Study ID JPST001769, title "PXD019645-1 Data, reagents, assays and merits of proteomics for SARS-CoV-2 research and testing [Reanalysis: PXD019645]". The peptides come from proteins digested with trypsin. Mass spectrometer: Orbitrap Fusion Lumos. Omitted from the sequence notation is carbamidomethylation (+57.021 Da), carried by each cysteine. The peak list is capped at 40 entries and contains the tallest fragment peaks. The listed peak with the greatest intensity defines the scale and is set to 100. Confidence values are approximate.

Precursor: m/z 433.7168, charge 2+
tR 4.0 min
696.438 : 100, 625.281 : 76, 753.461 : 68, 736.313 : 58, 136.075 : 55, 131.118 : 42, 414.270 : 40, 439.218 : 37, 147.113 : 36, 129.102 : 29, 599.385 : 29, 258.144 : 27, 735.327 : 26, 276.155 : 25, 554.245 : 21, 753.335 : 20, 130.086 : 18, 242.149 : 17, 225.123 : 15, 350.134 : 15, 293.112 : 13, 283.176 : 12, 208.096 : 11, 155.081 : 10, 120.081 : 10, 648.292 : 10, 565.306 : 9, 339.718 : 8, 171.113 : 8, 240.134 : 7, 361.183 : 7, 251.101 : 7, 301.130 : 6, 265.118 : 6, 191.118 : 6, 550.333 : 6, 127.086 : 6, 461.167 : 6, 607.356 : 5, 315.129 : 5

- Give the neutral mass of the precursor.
  The neutral mass is 865.419 Da, from (m/z − 1.00728) × 2.

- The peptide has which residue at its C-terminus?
  It is lysine (K).

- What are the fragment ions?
  y(5) (625.281); y(6)-17 (736.313); imm(Y) (136.075); y(3) (439.218); y(1) (147.113); y(1)-18 (129.102); y(2)-18 (258.144); y(6)-18 (735.327); y(2) (276.155); y(4) (554.245); y(6) (753.335); y(1)-17 (130.086); b(2) (242.149); b(2)-17 (225.123); int. ADY (350.134); int. YE (293.112); int. YE-28 (265.118); int. QAD (315.129)

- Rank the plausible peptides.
  * LQADYEK, 99%

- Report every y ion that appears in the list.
  y1, y2, y3, y4, y5 and y6.